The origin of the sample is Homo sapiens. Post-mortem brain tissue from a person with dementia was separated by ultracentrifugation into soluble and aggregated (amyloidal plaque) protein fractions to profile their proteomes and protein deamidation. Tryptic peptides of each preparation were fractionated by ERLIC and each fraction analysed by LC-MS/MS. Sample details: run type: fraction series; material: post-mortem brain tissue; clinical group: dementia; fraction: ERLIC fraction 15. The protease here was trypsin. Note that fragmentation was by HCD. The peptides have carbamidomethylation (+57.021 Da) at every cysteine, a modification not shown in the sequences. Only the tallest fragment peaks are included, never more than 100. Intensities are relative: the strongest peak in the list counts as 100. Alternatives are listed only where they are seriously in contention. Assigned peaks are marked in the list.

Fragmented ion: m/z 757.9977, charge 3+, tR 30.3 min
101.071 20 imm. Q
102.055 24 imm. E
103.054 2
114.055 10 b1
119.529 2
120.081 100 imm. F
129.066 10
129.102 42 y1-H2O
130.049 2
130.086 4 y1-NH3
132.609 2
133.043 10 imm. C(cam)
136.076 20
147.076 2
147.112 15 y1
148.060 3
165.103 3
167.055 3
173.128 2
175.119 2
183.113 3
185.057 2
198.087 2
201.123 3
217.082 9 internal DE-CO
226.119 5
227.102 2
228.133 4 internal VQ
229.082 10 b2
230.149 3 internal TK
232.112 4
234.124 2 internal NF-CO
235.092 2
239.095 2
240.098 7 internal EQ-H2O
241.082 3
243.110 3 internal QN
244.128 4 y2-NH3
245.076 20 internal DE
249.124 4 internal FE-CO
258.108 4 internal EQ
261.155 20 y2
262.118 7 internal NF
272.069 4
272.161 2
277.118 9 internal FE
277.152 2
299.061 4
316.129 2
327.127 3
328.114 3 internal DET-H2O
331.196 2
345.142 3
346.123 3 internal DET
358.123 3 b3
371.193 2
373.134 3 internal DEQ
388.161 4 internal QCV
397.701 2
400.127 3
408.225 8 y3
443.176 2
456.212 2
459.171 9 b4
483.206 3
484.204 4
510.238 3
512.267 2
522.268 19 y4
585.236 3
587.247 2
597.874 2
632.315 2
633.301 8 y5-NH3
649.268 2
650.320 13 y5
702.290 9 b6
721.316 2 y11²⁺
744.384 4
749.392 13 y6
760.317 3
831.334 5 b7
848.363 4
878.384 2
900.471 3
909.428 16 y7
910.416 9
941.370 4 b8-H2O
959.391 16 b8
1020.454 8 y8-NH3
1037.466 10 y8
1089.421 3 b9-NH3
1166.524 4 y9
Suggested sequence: (ac)-ADETKDEQFEQCVQNFNK
Confidence in the match: 99%
Modified residues: acetylation on the N-terminus; Calculated mass: 2270.9750 Da; Source protein: Myc box-dependent-interacting protein 1 (BIN1, O00499); Protein positions: 36-53; Taxon: Homo sapiens; Stretches of unproven order: K5-D6